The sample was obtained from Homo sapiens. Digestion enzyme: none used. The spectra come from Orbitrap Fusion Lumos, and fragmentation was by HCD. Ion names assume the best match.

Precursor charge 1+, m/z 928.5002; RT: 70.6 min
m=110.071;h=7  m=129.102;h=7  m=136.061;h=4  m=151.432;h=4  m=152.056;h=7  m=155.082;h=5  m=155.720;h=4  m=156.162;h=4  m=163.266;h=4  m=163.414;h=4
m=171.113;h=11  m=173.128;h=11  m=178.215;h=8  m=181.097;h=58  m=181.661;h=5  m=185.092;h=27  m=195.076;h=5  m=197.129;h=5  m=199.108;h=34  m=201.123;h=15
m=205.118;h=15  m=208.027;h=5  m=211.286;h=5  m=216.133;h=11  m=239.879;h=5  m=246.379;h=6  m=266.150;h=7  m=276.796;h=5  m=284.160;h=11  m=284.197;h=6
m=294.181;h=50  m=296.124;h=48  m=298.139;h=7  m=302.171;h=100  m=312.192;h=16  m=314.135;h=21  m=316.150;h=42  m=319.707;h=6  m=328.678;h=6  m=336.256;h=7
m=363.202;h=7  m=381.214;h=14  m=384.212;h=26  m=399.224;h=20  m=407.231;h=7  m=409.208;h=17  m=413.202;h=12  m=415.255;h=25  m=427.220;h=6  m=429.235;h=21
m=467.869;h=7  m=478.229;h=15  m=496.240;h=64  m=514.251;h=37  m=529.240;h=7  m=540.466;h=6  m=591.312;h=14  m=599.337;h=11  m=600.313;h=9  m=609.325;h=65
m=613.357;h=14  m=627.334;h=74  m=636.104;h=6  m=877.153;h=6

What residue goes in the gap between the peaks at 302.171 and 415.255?
The distance between the peaks is 113.084, which fits the residue mass of leucine or isoleucine (L/I), 113.084.

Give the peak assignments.
171.113 -> internal PT-CO, 173.128 -> a2, 181.097 -> internal PT-H2O, 185.092 -> internal PS, 199.108 -> internal PT, 201.123 -> b2, 205.118 -> y2, 284.160 -> y3-H2O, 294.181 -> internal PTL-H2O, 296.124 -> internal DPT-H2O, 302.171 -> y3, 312.192 -> internal PTL, 314.135 -> internal DPT, 316.150 -> b3, 399.224 -> internal TLPS, 413.202 -> b4, 415.255 -> y4, 427.220 -> internal LDPT, 496.240 -> b5-H2O, 514.251 -> b5, 599.337 -> a6, 609.325 -> b6-H2O, 613.357 -> y6, 627.334 -> b6

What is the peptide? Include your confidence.
SLDPTLPSV
Assignment confidence: near certain, 99%
Runners-up: none close